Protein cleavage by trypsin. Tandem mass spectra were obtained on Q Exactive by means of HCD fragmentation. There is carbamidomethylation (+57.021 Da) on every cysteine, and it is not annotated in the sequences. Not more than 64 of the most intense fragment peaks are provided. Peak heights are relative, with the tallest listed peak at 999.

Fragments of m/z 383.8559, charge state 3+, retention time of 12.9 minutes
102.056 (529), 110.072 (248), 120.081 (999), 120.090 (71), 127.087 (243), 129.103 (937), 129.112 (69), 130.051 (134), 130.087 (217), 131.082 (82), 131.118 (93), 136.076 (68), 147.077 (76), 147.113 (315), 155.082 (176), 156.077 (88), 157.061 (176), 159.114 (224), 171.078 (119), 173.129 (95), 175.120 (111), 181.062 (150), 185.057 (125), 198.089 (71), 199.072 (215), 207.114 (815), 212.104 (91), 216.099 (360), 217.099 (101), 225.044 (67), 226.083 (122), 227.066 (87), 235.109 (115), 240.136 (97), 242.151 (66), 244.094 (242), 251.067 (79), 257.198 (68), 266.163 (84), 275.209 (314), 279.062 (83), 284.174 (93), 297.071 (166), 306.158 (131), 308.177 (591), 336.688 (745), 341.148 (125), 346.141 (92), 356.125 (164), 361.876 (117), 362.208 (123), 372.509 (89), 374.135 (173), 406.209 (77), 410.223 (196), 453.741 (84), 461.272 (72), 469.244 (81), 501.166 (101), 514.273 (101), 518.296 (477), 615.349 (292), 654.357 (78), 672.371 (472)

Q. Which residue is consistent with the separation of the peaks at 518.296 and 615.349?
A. The match is proline (P): gap 97.053, residue mass 97.053.

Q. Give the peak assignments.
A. y1 +K = 147.113; y2 +K = 275.209; y4 +GE = 461.272; y5 +G = 518.296; y6 +P = 615.349; y6(2+) = 308.177; y7 +G = 672.371; y7(2+) = 336.688; y8(2+) +F = 410.223; y9(2+) +S = 453.741; b2 +NE = 244.094; y1-H2O = 129.103; y1-NH3 = 130.087; y2-H2O = 257.198; y7-H2O = 654.357; b2-H2O = 226.083; b2-NH3 = 227.066; a2 = 216.099; int GP-CO = 127.087; int GP = 155.082; int SF-CO = 207.114; int GPG = 212.104; int SF-H2O = 217.099; int SF = 235.109; int PGGE = 341.148; int PGGEK = 469.244; imm. E = 102.056; imm. F = 120.081

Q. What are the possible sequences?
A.
- NESFGPGGEKK, probability 99%

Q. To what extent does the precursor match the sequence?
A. m/z (calc) = 383.8560; error = -0.3 ppm.

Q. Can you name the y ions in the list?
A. y1, y2, y4, y5, y6, y7, y8 and y9.

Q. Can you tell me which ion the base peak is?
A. Peak at m/z 120.081, assigned imm. F: the immonium ion of phenylalanine.